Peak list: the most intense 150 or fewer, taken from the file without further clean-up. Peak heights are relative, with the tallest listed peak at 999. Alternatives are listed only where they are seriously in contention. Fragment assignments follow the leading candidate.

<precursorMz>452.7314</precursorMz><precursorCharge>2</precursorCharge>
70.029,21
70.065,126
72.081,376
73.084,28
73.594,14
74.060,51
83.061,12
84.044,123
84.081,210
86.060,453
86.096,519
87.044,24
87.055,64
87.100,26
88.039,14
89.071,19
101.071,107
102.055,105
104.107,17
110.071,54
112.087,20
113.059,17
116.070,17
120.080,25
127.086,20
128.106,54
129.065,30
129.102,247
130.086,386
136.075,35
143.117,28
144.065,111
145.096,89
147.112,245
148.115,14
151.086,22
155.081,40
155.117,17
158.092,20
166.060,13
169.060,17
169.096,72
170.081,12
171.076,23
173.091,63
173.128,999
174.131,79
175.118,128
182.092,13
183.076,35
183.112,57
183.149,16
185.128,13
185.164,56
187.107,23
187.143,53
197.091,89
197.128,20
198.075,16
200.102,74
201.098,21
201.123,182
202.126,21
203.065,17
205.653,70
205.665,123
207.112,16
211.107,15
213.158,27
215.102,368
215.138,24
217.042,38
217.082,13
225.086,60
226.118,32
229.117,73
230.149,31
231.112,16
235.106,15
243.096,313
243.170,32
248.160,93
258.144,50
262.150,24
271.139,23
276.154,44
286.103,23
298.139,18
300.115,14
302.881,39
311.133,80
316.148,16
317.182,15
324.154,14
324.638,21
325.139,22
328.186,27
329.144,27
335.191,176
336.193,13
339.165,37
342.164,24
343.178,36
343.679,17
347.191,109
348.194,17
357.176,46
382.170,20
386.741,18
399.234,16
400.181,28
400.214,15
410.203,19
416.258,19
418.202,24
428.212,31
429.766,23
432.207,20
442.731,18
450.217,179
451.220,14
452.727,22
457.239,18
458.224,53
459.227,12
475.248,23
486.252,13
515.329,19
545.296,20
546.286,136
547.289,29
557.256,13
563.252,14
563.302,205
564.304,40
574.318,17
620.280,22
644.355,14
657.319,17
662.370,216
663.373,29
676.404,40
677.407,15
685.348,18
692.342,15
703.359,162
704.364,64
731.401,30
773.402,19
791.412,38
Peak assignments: 147.112 = y1; 248.160 = y2; 335.191 = y3; 450.217 = y4; 563.302 = y5; 662.370 = y6; 791.412 = y7; 243.096 = b2; 342.164 = b3; 129.102 = y1-18; 130.086 = y1-17; 230.149 = y2-18; 317.182 = y3-18; 432.207 = y4-18; 545.296 = y5-18; 644.355 = y6-18; 773.402 = y7-18; 225.086 = b2-18; 324.154 = b3-18; 86.060 = a1; 215.102 = a2; 185.164 = int. VL-28; 201.123 = int. EV-28; 203.065 = int. DS; 211.107 = int. EV-18; 213.158 = int. VL; 229.117 = int. EV; 298.139 = int. LDS-18; 316.148 = int. LDS; 328.186 = int. VLD; 72.081 = immonium V; 74.060 = immonium T; 84.044 = immonium E-18; 84.081 = immonium K-17; 86.096 = immonium L/I; 88.039 = immonium D; 102.055 = immonium E; 73.084 = immonium V isotope; 87.100 = immonium L/I isotope; 148.115 = y1 isotope; 202.126 = int. EV-28 isotope; 336.193 = y3 isotope; 451.220 = y4 isotope; 564.304 = y5 isotope; 663.373 = y6 isotope
Sequences that fit:
#1 (+42.01)-AEVLDSTK (0.85)
Mods: acetylation on the N-terminus
Elemental formula: C38H65N9O16
Precursor mass error: -7.4 ppm
Matched intensity: 52%
Backbone bonds with an ion: 7 of 7
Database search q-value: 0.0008
Protein match: Cytochrome b-c1 complex subunit Rieske, mitochondrial (Uqcrfs1, Q9CR68)
Organism: Mus musculus
Order not shown by the fragments: none

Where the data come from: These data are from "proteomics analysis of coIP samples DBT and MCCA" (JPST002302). Derived from Mus musculus. Co-immunoprecipitation proteomics from mouse hearts to examine interaction partners of BCKDH complex component DBT and of MCCA in wild type versus mitolnc-deficient mice. Specific antibody pull-downs are compared with IgG control pull-downs, with three biological replicates per group, each analysed as several runs. Experimental condition: genotype: wild type; treatment: anti-DBT antibody pull-down. Digestion: trypsin. Acquisition: HCD on Q Exactive.